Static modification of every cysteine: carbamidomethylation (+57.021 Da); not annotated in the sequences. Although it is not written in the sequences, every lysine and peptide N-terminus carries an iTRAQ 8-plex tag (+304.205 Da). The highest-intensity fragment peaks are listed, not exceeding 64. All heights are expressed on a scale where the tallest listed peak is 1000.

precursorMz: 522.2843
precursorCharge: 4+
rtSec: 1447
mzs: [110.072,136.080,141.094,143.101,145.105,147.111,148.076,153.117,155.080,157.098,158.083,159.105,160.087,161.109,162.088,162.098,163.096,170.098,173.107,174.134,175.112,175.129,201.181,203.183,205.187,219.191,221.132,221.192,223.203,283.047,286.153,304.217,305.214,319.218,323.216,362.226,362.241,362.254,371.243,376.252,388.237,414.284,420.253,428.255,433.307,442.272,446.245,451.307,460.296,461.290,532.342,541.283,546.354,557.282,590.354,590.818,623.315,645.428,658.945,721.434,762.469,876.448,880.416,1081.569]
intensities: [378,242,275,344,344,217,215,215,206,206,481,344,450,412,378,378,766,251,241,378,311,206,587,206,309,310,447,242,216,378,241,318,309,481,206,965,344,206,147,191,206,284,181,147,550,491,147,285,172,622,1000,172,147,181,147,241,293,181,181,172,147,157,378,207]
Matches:
- GVAINM[Oxidation]VTEEDKR: 0.90
Modifications: oxidation on M6
Theoretical neutral mass: 2085.1350 Da
Precursor error: -12.9 ppm
Explained intensity: 17%
Protein: RNA helicase (EIF4A1, A0ABI7YAL9)
Residues: 371-383
Species: Felis catus
Residues whose order the peaks leave open: V2-A3, N5-M6, T8-D11, K12-R13
Labelled peaks:
* 304.217 = y(2)²⁺
* 1081.569 = y(6)
* 541.283 = y(6)²⁺
* 590.818 = y(7)²⁺
* 362.241 = b(1)
* 532.342 = b(3)
* 645.428 = b(4)
* 433.307 = a(2)
* 305.214 = tag ion

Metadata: Taxon: Felis catus. Protease used: trypsin. The peptides were measured on TripleTOF 5600.